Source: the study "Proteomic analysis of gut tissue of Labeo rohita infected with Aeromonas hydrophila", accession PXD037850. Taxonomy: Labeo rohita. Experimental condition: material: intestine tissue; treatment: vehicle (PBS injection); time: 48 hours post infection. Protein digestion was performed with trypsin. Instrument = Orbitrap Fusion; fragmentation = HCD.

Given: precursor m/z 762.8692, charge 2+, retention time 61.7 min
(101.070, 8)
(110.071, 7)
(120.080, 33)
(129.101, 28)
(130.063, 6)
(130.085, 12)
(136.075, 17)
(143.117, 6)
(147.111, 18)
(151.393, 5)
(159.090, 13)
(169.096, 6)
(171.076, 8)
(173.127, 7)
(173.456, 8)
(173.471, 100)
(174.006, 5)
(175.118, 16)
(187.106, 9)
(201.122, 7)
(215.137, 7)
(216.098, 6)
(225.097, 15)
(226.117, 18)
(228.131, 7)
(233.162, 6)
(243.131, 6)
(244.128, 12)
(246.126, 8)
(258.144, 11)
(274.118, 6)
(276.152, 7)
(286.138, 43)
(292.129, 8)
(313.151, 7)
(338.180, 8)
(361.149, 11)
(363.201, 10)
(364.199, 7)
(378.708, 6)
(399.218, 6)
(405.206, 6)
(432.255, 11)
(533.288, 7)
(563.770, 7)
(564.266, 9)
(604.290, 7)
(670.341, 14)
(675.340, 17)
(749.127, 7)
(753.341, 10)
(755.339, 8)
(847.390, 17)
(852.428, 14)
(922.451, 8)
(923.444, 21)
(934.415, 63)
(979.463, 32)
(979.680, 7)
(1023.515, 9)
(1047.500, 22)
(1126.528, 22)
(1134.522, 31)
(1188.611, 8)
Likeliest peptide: VSGFSISGDAGDSIGR
Probability: 99%
Modified residues: none | Molecular formula: C63H101N19O25 | Calculated monoisotopic mass: 1523.7216 Da | Intensity explained: 31% | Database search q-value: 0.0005 | Protein's organism: Labeo rohita | Order not shown by the fragments: V1-S2, G8-D9, A10-D12, S13-G15
Peak identities:
(101.070, 8) [unassigned]
(110.071, 7) [unassigned]
(120.080, 33) [immonium F]
(129.101, 28) [unassigned]
(130.063, 6) [unassigned]
(130.085, 12) [unassigned]
(136.075, 17) [unassigned]
(143.117, 6) [unassigned]
(147.111, 18) [unassigned]
(151.393, 5) [unassigned]
(159.090, 13) [unassigned]
(169.096, 6) [b2-H2O]
(171.076, 8) [unassigned]
(173.127, 7) [unassigned]
(173.456, 8) [unassigned]
(173.471, 100) [unassigned]
(174.006, 5) [unassigned]
(175.118, 16) [y1]
(187.106, 9) [b2]
(201.122, 7) [unassigned]
(215.137, 7) [unassigned]
(216.098, 6) [unassigned]
(225.097, 15) [unassigned]
(226.117, 18) [b3-H2O]
(228.131, 7) [unassigned]
(233.162, 6) [unassigned]
(243.131, 6) [unassigned]
(244.128, 12) [b3]
(246.126, 8) [unassigned]
(258.144, 11) [ISG internal]
(274.118, 6) [SGF-H2O internal]
(276.152, 7) [unassigned]
(286.138, 43) [unassigned]
(292.129, 8) [SGF internal]
(313.151, 7) [unassigned]
(338.180, 8) [unassigned]
(361.149, 11) [unassigned]
(363.201, 10) [unassigned]
(364.199, 7) [unassigned]
(378.708, 6) [unassigned]
(399.218, 6) [unassigned]
(405.206, 6) [unassigned]
(432.255, 11) [y4]
(533.288, 7) [unassigned]
(563.770, 7) [unassigned]
(564.266, 9) [unassigned]
(604.290, 7) [unassigned]
(670.341, 14) [unassigned]
(675.340, 17) [y7]
(749.127, 7) [unassigned]
(753.341, 10) [unassigned]
(755.339, 8) [unassigned]
(847.390, 17) [y9]
(852.428, 14) [unassigned]
(922.451, 8) [unassigned]
(923.444, 21) [unassigned]
(934.415, 63) [y10]
(979.463, 32) [unassigned]
(979.680, 7) [unassigned]
(1023.515, 9) [unassigned]
(1047.500, 22) [y11]
(1126.528, 22) [unassigned]
(1134.522, 31) [y12]
(1188.611, 8) [unassigned]